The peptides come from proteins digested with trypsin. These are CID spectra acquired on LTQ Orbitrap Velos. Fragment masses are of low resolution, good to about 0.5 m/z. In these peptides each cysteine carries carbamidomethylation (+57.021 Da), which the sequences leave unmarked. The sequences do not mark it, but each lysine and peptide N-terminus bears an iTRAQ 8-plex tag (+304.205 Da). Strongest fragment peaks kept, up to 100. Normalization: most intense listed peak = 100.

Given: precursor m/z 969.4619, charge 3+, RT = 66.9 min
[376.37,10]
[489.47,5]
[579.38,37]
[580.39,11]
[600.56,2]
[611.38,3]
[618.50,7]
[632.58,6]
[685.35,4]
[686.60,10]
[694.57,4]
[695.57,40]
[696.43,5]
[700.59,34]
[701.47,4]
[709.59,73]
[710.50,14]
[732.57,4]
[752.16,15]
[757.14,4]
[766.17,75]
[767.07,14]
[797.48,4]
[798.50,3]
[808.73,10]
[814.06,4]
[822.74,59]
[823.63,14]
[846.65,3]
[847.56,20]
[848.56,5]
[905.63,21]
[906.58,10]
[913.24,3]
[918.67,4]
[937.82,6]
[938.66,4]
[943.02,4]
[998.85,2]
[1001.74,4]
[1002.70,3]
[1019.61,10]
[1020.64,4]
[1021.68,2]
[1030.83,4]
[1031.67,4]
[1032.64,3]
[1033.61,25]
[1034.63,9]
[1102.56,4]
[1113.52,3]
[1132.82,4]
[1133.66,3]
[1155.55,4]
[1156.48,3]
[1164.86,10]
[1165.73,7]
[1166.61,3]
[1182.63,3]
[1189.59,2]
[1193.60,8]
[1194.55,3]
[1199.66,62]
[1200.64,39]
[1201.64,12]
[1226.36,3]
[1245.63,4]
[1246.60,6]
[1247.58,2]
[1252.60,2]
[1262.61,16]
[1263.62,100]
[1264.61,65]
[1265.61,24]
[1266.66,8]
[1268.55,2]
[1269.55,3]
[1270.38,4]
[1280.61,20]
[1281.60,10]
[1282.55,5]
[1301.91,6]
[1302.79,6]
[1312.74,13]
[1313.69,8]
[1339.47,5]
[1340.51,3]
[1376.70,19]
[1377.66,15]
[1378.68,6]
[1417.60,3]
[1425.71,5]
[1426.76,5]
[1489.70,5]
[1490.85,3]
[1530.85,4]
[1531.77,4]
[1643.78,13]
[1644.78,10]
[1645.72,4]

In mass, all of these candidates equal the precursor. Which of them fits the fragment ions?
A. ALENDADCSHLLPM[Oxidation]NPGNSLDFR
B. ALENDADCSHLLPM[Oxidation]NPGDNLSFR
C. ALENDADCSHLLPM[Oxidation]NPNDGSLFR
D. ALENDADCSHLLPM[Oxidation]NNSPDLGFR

C, sequence ALENDADCSHLLPM[Oxidation]NPNDGSLFR.

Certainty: very strong, 99%
Fragment assignments: {"y5": 579.38, "y8": 905.63, "y9": 1019.61, "y11": 1263.62, "y11(2+)": 632.58, "y12": 1376.70, "y13": 1489.70, "b1": 376.37, "b2": 489.47, "b3": 618.50, "b4": 732.57, "b5": 847.56, "b6": 918.67, "b7": 1033.61, "b8": 1193.60, "b9": 1280.61, "b10": 1417.60, "b10(2+)": 709.59, "b11": 1530.85, "b11(2+)": 766.17, "b12": 1643.78, "b12(2+)": 822.74, "b18(2+)": 1164.86, "y11-H2O": 1245.63, "y11-NH3": 1246.60, "b9-H2O": 1262.61, "a9": 1252.60, "y5+i": 580.39, "b5+i": 848.56, "y8+i": 906.58, "y9+i": 1020.64, "b7+i": 1034.63, "b8+i": 1194.55, "y11-NH3+i": 1247.58, "y11+i": 1264.61, "b9+i": 1281.60, "y12+i": 1377.66, "y13+i": 1490.85, "b11+i": 1531.77, "b12+i": 1644.78}